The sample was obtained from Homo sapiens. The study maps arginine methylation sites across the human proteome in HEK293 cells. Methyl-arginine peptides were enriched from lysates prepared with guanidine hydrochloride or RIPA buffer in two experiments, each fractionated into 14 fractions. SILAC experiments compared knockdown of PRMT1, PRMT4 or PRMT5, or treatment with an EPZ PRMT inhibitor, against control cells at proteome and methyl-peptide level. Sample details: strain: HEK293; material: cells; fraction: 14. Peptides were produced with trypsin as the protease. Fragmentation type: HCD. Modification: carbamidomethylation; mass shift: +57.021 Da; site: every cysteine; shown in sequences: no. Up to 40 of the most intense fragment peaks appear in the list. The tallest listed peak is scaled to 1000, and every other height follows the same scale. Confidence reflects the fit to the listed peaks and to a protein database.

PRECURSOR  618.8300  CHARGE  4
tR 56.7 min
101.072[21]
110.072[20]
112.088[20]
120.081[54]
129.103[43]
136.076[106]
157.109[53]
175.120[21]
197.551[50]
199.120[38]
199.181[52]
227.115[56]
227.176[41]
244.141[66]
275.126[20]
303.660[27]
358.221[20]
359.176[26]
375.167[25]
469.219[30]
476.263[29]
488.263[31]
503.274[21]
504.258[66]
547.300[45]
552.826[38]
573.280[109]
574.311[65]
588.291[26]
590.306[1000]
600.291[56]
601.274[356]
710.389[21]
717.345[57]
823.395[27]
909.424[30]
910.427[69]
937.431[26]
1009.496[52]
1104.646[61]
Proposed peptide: HHSLGGQYGVQGFPTIKIFGSNK, 0.60
Neutral mass: 2471.291 Da
Interpreted peaks: immonium Y 136.08; y10 1104.65; b7 717.35; immonium F 120.08; y1-H2O 129.10; y10^2 552.83; b9^2 469.22; b9 937.43; b7^2 359.18; immonium Q 101.07; y13-NH3^2 710.39; b2 275.13; immonium H 110.07